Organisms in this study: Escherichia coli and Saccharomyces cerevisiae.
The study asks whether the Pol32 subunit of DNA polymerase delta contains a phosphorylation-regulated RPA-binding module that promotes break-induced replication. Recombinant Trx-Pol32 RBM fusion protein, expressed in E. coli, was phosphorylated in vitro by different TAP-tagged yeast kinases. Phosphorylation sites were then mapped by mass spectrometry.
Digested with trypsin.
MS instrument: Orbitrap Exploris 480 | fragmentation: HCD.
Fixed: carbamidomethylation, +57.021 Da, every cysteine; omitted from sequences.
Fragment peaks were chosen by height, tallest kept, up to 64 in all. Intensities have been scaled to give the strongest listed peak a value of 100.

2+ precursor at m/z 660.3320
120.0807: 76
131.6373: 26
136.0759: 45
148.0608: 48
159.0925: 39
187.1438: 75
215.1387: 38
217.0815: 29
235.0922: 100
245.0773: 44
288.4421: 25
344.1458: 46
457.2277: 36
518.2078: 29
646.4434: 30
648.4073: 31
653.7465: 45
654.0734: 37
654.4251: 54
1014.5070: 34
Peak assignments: y_1 +E 148.0608; y_2 +S 235.0922; b_2 +ED 245.0773; b_3 +V 344.1458; b_4 +I 457.2277; a_2 217.0815
Hits:
- EDVIIESVTVSE (90%)
Modified residues: none | Error: -0.7 ppm | Matched intensity: 34% | Cleavages seen: 5 of 11 | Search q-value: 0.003 | Protein's organism: Escherichia coli | Precursor neutral mass: 1318.649 Da